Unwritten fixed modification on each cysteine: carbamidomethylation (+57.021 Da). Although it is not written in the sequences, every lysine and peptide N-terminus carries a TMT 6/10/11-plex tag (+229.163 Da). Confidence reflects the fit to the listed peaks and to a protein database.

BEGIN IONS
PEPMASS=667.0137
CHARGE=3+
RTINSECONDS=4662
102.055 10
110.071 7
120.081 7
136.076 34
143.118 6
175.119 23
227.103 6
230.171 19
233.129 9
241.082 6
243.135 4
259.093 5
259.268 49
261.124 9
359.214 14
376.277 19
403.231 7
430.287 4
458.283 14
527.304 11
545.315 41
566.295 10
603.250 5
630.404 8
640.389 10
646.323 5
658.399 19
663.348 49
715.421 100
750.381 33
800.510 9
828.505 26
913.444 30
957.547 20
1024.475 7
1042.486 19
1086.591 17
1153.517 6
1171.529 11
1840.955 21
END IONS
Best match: EVSIGLEEYSPYLDR (near certain, 99%)
PTMs: only the fixed ones
Precursor error: +2.2 ppm
Cleavages seen: 13 of 14
Precursor neutral mass: 1998.019 Da
Peaks accounted for:
- Imm-E, 102.06
- Imm-Y, 136.08
- y1, 175.12
- cleaved tag, 230.17
- internal-PY-CO, 233.13
- internal-EE-H2O, 241.08
- internal-LE, 243.14
- internal-EE, 259.09
- internal-PY, 261.12
- b1, 359.21
- y3, 403.23
- a2, 430.29
- b2, 458.28
- b3-H2O, 527.30
- b3, 545.32
- y4, 566.30
- a4, 630.40
- b4-H2O, 640.39
- y5-NH3, 646.32
- b4, 658.40
- y5, 663.35
- b5, 715.42
- y6, 750.38
- a6, 800.51
- b6, 828.51
- y7, 913.44
- b7, 957.55
- y8-H2O, 1024.48
- y8, 1042.49
- b8, 1086.59
- y9-H2O, 1153.52
- y9, 1171.53

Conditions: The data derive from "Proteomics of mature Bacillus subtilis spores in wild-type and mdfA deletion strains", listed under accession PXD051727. The origin of the sample is Bacillus subtilis PY79. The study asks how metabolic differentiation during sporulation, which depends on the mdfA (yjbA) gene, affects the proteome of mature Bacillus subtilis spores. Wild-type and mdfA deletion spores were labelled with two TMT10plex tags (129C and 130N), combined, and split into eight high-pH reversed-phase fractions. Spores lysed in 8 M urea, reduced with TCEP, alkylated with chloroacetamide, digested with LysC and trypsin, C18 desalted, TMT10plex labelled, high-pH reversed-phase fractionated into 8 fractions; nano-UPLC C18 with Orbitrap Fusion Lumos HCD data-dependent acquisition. Experimental condition: strain: PY79; material: mature spores; extract: high pH reversed-phase peptide fraction; fraction: 2. Proteins were digested with trypsin.